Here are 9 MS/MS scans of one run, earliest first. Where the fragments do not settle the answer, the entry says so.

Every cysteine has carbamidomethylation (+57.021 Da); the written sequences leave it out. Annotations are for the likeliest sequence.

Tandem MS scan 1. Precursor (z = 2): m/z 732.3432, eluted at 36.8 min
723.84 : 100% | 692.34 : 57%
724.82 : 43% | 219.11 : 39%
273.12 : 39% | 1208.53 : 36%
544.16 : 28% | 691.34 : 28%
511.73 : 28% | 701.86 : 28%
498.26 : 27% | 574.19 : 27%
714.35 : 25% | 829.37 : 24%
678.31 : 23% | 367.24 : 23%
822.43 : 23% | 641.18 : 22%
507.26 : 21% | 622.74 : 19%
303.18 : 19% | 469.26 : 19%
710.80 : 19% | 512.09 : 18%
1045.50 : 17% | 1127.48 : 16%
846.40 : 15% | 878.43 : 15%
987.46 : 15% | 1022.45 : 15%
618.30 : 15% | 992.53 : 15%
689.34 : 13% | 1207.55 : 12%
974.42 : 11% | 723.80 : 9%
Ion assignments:
y2 +QR 303.18
y4 +WE 618.30
y5 +A 689.34
y9 1207.55
b7 846.40
b7-NH3 829.37
p-NH3(2+) 723.84
Hits:
- QKWANM[Oxidation]AWEQR 0.90
Modified residues: oxidation on M6 | Bonds covered: 4 of 10 | Observed mass: 1462.672 Da

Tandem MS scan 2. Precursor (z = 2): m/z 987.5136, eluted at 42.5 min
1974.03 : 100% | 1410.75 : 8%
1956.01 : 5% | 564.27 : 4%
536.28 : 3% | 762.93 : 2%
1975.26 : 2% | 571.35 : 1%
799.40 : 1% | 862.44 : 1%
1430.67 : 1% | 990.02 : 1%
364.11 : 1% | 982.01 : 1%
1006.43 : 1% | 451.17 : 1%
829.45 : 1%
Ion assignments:
y13 1410.75
b4 451.17
b5 +I 564.27
b9 1006.43
a5 536.28
p 1974.03
Hits:
- ATDYIPESEKASIIAHTK 0.60
- other 0.40
Observed mass: 1973.013 Da

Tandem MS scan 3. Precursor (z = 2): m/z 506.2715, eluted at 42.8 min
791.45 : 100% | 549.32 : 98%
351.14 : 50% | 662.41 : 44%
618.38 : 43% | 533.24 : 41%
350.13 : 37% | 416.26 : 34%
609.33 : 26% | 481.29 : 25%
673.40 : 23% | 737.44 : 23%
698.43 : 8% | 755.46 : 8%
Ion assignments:
y5 549.32
y6 +I 662.41
y7 +E 791.45
b3 +GYE 350.13
Hits:
- GYEITLSTK 0.90
Modified residues: none | Bonds covered: 3 of 8 | Observed mass: 1010.528 Da

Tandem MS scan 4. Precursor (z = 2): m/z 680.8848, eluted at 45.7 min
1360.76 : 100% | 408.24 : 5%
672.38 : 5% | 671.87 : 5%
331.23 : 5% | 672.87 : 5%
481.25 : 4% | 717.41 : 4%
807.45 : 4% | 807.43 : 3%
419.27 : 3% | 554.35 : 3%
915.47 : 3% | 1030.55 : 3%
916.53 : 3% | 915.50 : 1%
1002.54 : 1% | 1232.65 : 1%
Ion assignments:
y3 +IAK 331.23
y7 807.43
b5 554.35
b6 +Y 717.41
b9 +PES 1030.55
a9 1002.54
p-H2O(2+) 671.87
p-NH3(2+) 672.38
p 1360.76
Hits:
- RIGLNYPESIAK 0.90
Modified residues: none | Bonds covered: 3 of 11 | Observed mass: 1359.755 Da

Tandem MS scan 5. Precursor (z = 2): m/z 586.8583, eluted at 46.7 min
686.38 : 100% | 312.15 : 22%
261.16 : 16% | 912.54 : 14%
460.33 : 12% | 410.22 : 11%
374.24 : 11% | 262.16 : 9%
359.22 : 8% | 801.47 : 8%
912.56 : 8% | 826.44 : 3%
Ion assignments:
y6 686.38
y8 +LI 912.56
b2 +IF 261.16
b3 +L 374.24
Hits:
- IFLIPNKEAK 0.90
Modified residues: none | Bonds covered: 3 of 9 | Observed mass: 1171.702 Da

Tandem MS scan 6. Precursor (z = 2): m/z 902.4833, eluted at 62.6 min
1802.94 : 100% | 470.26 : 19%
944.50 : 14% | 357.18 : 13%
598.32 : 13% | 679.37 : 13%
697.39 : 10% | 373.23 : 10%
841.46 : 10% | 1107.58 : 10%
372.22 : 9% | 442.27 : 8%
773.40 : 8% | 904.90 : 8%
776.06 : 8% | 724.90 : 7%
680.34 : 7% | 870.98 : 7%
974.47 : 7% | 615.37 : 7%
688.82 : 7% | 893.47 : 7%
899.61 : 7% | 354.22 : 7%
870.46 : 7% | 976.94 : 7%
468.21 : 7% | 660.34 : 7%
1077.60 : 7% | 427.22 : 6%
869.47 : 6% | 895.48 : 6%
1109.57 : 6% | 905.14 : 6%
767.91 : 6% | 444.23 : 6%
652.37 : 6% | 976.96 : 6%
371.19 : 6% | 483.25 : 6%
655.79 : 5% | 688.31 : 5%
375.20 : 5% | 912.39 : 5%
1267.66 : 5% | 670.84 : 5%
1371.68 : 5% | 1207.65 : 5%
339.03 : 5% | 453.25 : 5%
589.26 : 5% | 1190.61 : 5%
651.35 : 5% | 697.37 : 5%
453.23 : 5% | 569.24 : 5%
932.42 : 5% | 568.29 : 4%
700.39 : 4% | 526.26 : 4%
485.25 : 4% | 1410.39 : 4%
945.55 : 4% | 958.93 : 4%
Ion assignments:
y3 +PQK 372.22
y8 944.50
b3 +LNE 357.18
b4 +I 470.26
b5 +Q 598.32
y4-NH3 483.25
b4-NH3 453.23
b6-H2O 679.37
a4 442.27
p-H2O(2+) 893.47
Hits:
- LNEIQVYETTLQPQK 0.90
Modified residues: none | Bonds covered: 5 of 14 | Observed mass: 1802.952 Da

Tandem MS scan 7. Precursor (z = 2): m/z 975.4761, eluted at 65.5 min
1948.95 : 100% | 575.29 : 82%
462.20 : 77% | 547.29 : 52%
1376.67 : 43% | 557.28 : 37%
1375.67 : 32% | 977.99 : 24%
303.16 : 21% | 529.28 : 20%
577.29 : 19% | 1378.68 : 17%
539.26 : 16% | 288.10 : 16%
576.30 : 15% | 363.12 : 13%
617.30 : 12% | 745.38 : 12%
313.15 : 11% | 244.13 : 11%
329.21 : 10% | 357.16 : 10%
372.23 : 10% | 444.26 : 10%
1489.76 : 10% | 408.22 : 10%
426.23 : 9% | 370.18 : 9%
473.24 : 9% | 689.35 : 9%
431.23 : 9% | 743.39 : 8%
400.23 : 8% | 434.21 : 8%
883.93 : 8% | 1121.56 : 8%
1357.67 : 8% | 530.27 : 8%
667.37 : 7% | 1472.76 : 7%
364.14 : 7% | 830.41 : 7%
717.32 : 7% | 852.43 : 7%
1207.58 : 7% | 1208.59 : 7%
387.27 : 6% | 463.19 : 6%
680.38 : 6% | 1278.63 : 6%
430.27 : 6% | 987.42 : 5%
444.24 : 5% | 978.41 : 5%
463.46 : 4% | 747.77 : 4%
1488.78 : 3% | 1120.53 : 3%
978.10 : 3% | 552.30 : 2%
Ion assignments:
y4 552.30
y5 +Q 680.38
y8 +YYN 1120.53
y9 +S 1207.58
y10 +A 1278.63
y11 +P 1375.67
y12 +I 1488.78
b5 462.20
b6 +I 575.29
b8 +PA 743.39
b9 +S 830.41
y3-NH3 372.23
y11-H2O 1357.67
b3-H2O 288.10
b6-H2O 557.28
a5 434.21
a6 547.29
int SGV 244.13
y9 iso1 1208.59
y11 iso1 1376.67
Hits:
- MSSGVIPASYYNQYTIR 0.90
Modified residues: none | Bonds covered: 7 of 16 | Observed mass: 1948.938 Da

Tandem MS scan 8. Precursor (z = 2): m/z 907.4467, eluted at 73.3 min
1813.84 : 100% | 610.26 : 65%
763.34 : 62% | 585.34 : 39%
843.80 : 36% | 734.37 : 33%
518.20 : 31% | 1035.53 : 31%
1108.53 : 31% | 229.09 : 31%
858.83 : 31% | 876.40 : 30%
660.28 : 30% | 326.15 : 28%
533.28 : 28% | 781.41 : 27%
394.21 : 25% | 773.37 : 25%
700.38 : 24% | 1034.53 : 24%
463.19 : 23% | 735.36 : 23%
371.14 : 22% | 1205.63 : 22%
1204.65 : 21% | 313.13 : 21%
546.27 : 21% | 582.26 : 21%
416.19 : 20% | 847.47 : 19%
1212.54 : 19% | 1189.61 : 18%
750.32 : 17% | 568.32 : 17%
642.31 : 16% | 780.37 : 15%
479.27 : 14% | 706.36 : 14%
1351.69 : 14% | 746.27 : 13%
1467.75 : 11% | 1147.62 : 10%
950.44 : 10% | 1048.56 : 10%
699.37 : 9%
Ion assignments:
y5 585.34
y6 +N 699.37
y9 +TSF 1034.53
y10 +I 1147.62
y11 +G 1204.65
y12 +F 1351.69
b4 463.19
b5 +F 610.26
b7 +GI 780.37
y14-H2O(2+) 781.41
b7-NH3 763.34
b9-H2O 950.44
b11-NH3 1212.54
int NPN 326.15
Hits:
- SFNNFGITSFNPNNIK 0.90
Modified residues: none | Bonds covered: 6 of 15 | Observed mass: 1812.879 Da

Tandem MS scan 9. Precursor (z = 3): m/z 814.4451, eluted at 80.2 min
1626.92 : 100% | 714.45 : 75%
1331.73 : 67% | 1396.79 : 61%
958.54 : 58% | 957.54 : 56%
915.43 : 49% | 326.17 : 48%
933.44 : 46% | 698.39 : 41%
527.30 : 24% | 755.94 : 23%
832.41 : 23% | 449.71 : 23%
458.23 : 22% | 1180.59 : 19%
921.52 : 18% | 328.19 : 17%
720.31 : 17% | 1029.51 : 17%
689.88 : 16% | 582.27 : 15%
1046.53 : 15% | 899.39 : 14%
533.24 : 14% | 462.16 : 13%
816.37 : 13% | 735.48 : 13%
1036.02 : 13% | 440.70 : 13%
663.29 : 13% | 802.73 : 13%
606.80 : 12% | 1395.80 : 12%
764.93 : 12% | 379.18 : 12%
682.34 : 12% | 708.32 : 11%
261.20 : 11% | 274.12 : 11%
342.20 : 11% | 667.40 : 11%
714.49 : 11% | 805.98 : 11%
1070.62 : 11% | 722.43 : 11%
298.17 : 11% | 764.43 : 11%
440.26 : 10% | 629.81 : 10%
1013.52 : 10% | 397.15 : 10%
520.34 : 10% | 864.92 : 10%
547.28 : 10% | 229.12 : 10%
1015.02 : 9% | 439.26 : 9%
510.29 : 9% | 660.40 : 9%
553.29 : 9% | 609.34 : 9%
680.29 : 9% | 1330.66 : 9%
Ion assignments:
y7 714.45
y9 +NE 957.54
y10 +I 1070.62
y13(2+) +PDL 698.39
b8 933.44
b9 +L 1046.53
y10-NH3(2+) 527.30
y13-NH3(2+) 689.88
b2-H2O 274.12
b8-H2O 915.43
int LPDL 439.26
int PDLIN 553.29
int PDLINE 682.34
y9 iso1 958.54
Hits:
- QYQNQGLTLPDLINEGNLGLIK 0.60
- other 0.40
Observed mass: 2440.313 Da

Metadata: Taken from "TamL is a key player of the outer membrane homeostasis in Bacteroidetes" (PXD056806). Organism: Flavobacterium johnsoniae. The proteins had been digested by trypsin. For these measurements the instrument was timsTOF Pro.